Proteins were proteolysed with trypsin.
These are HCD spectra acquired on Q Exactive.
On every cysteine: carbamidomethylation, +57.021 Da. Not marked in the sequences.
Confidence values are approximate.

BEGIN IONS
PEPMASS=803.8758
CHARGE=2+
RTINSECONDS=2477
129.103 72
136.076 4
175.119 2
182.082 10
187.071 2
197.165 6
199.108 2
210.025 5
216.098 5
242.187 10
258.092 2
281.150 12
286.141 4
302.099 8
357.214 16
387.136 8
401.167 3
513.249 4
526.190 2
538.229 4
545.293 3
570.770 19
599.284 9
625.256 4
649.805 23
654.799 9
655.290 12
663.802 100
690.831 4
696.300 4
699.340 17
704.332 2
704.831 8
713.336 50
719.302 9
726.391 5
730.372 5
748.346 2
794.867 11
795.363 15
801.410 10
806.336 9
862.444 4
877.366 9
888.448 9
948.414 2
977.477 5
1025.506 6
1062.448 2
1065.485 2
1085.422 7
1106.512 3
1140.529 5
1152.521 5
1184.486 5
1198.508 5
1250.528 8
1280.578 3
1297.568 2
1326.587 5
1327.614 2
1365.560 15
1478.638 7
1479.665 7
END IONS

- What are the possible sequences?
  1. KLDSTNAASHDGEVY, probability 99%

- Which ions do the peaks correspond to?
  136.076	immonium Y
182.082	y1
187.071	internal GE
216.098	internal TN
242.187	b2
281.150	y2
286.141	internal GEV
302.099	internal DGE
357.214	b3
401.167	internal DGEV
513.249	b10^2+
545.293	b5
570.770	b11^2+
599.284	b12^2+
654.799	b13-H2O^2+
655.290	b13-NH3^2+
663.802	b13^2+
704.332	b14-H2O^2+
704.831	b14-NH3^2+
713.336	b14^2+
719.302	y6
730.372	b7
794.867	parent-H2O^2+
795.363	parent-NH3^2+
801.410	b8
806.336	y7
877.366	y8
888.448	b9
948.414	y9
1025.506	b10
1062.448	y10
1140.529	b11
1250.528	y12
1326.587	b13
1365.560	y13
1478.638	y14

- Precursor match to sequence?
  We calculate m/z 803.8708, so the error is +6.2 ppm.

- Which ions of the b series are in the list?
  b2, b3, b5, b7, b8, b9, b10, b11, b12, b13 and b14.

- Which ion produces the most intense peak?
  The peak at m/z 663.802 is assigned to b13^2+, which represents the first 13 residues (KLDSTNAASHDGE), charge 2+.

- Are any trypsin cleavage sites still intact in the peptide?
  1 altogether: after K1.